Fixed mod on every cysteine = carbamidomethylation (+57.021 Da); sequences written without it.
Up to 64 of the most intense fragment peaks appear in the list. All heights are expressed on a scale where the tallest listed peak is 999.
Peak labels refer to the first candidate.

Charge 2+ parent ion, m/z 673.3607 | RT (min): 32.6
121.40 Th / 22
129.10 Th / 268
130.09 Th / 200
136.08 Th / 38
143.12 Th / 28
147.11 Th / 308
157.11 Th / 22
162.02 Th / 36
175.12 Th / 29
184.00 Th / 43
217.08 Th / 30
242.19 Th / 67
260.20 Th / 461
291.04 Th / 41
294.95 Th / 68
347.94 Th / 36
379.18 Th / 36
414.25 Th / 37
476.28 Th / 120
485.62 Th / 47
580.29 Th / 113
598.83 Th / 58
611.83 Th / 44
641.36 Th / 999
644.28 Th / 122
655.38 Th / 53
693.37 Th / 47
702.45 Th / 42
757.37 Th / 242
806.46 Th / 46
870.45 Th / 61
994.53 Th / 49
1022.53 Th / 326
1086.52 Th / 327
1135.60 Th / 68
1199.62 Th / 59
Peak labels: y1 +K 147.11 | y2 +L 260.20 | y4 +SE 476.28 | y6 +LI 702.45 | b5 644.28 | b6 +L 757.37 | b6^2 379.18 | b7 +I 870.45 | b9 +SE 1086.52 | b10 +L 1199.62 | y1-H2O 129.10 | y1-NH3 130.09 | y2-H2O 242.19 | b5-CH4SO 580.29 | b6-CH4SO 693.37 | b9-CH4SO 1022.53 | p-CH4SO^2 641.36 | int(SE) 217.08
Sequences that fit:
#1 RPQM(ox)DLISELK	0.99
Modified residues: oxidation on M4
Formula: C57H100N16O19S
Calculated monoisotopic mass: 1344.7071 Da
Bond coverage: 5 of 10
Source protein: Formin-like protein 1 (FMNL1, O95466)
Residues: 1037-1047
Organism: Homo sapiens
Precursor neutral mass: 1344.707 Da
Stretches of unproven order: R1-D5, S8-E9

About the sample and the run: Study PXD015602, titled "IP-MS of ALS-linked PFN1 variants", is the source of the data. The specimen is from Homo sapiens. The enzyme used for digestion was trypsin. Note that the data were acquired on Q Exactive with HCD fragmentation.